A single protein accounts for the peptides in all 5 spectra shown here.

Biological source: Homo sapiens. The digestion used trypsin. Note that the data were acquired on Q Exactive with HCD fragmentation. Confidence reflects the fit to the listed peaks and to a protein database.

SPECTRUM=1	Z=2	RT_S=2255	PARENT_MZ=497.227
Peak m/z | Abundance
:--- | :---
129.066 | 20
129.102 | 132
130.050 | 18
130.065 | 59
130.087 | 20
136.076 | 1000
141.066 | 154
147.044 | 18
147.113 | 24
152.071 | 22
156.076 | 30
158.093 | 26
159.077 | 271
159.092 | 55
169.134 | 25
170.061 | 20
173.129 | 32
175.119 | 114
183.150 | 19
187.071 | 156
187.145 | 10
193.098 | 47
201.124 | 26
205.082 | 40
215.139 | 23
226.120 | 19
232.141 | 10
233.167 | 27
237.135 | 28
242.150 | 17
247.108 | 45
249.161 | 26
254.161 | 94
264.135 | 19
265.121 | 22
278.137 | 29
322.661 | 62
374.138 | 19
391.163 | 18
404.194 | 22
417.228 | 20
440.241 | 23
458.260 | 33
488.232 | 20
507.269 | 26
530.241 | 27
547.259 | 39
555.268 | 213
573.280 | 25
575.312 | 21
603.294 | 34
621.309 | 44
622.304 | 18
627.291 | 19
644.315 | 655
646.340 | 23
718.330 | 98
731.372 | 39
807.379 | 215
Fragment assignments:
  205.082 y2 +DA
  391.163 y3 +W
  547.259 y4 +R
  644.315 y5 +P
  322.661 y5^2
  807.379 y6 +Y
  404.194 y6^2
  187.071 b2 +GE
  603.294 b5 +YPR
  530.241 y4-NH3
  627.291 y5-NH3
  159.077 a2
  254.161 PR internal
  417.228 YPR internal
  440.241 PRW internal
  555.268 PRWD internal
  136.076 Y immonium
  159.092 W immonium
Peptide candidates:
* GEYPRWDA (98%)

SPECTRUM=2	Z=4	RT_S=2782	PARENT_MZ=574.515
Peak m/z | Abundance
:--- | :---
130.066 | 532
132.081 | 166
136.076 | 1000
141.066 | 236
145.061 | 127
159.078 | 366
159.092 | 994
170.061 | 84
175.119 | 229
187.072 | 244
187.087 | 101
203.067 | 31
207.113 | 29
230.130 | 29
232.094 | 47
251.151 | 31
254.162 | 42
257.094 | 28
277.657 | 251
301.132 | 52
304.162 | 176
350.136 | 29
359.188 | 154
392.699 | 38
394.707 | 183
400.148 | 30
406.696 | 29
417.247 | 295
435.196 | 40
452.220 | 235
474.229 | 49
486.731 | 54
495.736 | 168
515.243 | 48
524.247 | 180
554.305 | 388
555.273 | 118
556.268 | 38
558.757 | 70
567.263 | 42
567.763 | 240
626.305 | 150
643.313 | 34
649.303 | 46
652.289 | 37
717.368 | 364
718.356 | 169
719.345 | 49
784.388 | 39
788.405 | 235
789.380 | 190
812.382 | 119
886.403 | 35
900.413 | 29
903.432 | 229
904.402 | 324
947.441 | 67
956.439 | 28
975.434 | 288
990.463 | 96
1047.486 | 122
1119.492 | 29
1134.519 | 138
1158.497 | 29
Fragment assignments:
  175.119 y1 +R
  304.162 y2 +E
  417.247 y3 +I
  554.305 y4 +H
  277.657 y4^2
  717.368 y5 +Y
  359.188 y5^2
  788.405 y6 +A
  394.707 y6^2
  903.432 y7 +N[+0.9840]
  452.220 y7^2
  990.463 y8 +S
  495.736 y8^2
  1047.486 y9 +G
  524.247 y9^2
  1134.519 y10 +S
  567.763 y10^2
  649.303 y16^3
  187.072 b2 +GE
  350.136 b3 +Y
  904.402 b7
  975.434 b8 +A
  886.403 y7-NH3
  486.731 y8-H2O^2
  515.243 y9-H2O^2
  558.757 y10-H2O^2
  652.289 y11-NH3^2
  159.078 a2
  947.441 a8
  145.061 SG internal
  203.067 SN[+0.9840] internal
  232.094 SGS internal
  251.151 HI internal
  254.162 PR internal
  301.132 YH internal
  626.305 PRWDA internal
  812.382 PRWDAW internal
  136.076 Y immonium
  159.092 W immonium
Peptide candidates:
* GEYPRWDAWSGSN[+0.9840]AYHIER (99%)

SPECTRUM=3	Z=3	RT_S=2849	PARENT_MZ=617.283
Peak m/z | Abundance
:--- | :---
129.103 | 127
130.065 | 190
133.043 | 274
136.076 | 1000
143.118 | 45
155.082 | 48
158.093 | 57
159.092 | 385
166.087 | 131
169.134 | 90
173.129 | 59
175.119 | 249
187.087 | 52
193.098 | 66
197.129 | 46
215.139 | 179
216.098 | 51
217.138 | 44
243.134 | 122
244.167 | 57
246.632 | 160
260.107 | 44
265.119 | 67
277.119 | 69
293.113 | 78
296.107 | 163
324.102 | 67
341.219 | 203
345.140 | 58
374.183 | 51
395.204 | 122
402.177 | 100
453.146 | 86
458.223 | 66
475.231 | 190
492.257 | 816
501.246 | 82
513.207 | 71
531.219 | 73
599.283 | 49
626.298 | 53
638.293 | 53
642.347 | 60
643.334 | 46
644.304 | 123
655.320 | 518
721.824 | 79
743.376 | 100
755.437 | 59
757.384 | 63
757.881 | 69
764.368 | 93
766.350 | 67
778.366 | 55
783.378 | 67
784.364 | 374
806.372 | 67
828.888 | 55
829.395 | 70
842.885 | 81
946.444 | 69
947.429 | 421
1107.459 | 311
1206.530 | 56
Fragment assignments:
  175.119 y1 +R
  395.204 y3 +GY
  492.257 y4 +P
  246.632 y4^2
  655.320 y5 +Y
  784.364 y6 +Q[+0.9840]
  947.429 y7 +Y
  1107.459 y8 +C[+57.0215]
  1206.530 y9 +V
  243.134 b2 +IQ[+0.9840]
  458.223 b5 +SGA
  644.304 b6 +W
  743.376 b7 +V
  158.093 y1-NH3
  475.231 y4-NH3
  638.293 y5-NH3
  626.298 b6-H2O
  215.139 a2
  155.082 PG internal
  216.098 SGA internal
  260.107 VC[+57.0215] internal
  265.119 YQ[+0.9840]-CO internal
  293.113 YQ[+0.9840] internal
  296.107 C[+57.0215]Y-CO internal
  324.102 C[+57.0215]Y internal
  345.140 Q[+0.9840]SGA internal
  402.177 SGAW internal
  453.146 C[+57.0215]YQ[+0.9840] internal
  133.043 C(cam) immonium
  136.076 Y immonium
  159.092 W immonium
Peptide candidates:
* IQ[+0.9840]SGAWVC[+57.0215]YQ[+0.9840]YPGYR (98%)

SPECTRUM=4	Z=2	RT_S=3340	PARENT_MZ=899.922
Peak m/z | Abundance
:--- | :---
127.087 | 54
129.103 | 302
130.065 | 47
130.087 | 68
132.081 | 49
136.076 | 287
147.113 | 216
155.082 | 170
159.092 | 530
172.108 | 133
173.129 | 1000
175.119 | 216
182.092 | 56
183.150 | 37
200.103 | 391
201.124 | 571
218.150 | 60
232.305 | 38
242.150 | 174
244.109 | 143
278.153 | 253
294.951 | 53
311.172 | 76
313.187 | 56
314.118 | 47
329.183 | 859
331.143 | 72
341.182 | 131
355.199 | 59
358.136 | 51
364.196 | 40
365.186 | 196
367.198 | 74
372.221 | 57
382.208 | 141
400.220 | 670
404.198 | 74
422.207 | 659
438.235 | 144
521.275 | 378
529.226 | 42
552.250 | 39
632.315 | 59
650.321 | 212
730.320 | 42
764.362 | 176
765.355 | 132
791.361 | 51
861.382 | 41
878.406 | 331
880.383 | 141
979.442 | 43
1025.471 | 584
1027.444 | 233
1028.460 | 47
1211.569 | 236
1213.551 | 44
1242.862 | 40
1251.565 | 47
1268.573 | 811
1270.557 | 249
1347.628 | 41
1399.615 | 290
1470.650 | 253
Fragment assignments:
  147.113 y1 +K
  278.153 y2 +M
  365.186 y3 +S
  422.207 y4 +G
  521.275 y5 +V
  650.321 y6 +E
  764.362 y7 +N
  878.406 y8 +N
  1025.471 y9 +F
  1268.573 y11 +GW
  1399.615 y12 +M
  1470.650 y13 +A
  201.124 b2 +SL
  329.183 b3 +Q
  400.220 b4 +A
  129.103 y1-H2O
  130.087 y1-NH3
  404.198 y4-H2O
  632.315 y6-H2O
  861.382 y8-NH3
  311.172 b3-H2O
  382.208 b4-H2O
  173.129 a2
  172.108 QA-CO internal
  200.103 QA internal
  242.150 LQ internal
  244.109 GW internal
  313.187 LQA internal
  331.143 QAM internal
  358.136 NNE internal
  159.092 W immonium
Peptide candidates:
* SLQAMGWFNNEVGSMK (99%)

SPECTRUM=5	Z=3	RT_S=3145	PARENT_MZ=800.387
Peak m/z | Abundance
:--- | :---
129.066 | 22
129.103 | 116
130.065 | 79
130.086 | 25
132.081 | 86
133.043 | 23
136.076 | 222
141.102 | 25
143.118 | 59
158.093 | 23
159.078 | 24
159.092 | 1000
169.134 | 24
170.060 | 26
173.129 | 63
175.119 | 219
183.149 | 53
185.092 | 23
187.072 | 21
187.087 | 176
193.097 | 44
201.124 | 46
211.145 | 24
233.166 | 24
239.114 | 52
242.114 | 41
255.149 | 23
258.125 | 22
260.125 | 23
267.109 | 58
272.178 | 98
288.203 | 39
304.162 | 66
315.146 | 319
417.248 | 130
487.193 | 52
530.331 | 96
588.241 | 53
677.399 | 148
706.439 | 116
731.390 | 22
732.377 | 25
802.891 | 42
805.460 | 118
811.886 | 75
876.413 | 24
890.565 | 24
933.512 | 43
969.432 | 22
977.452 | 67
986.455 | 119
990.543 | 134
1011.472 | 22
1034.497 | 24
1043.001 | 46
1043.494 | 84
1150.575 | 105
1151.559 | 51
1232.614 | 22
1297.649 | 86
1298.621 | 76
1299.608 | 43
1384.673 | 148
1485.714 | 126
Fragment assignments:
  175.119 y1 +R
  304.162 y2 +E
  417.248 y3 +L
  530.331 y4 +I
  677.399 y5 +F
  805.460 y6 +Q
  933.512 y7 +Q
  990.543 y8 +G
  1150.575 y9 +C[+57.0215]
  1297.649 y10 +F
  1384.673 y11 +S
  1485.714 y12 +T
  811.886 y13^2 +H
  876.413 y14^2 +E
  986.455 y16^2 +GY
  1043.001 y17^2 +I
  129.066 b2 +GA
  315.146 b3 +W
  158.093 y1-NH3
  802.891 y13-H2O^2
  977.452 y16-H2O^2
  1034.497 y17-NH3^2
  239.114 HT internal
  258.125 AW internal
  267.109 EH internal
  487.193 GYEH internal
  133.043 C(cam) immonium
  136.076 Y immonium
  159.092 W immonium
  1043.494 y17^2+i
Peptide candidates:
* GAWIGYEHTSFC[+57.0215]GQQFILER (99%)

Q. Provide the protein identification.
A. Beta-crystallin A3 (CRYBA1, P05813).

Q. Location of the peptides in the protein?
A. GAWIGYEHTSFCGQQFILER (71-90), GEYPRWDA (91-98), GEYPRWDAWSGSNAYHIER (91-109), SLQAMGWFNNEVGSMK (147-162), IQSGAWVCYQYPGYR (163-177).

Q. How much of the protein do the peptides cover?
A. Coverage by residue: 70 of 215 (33%).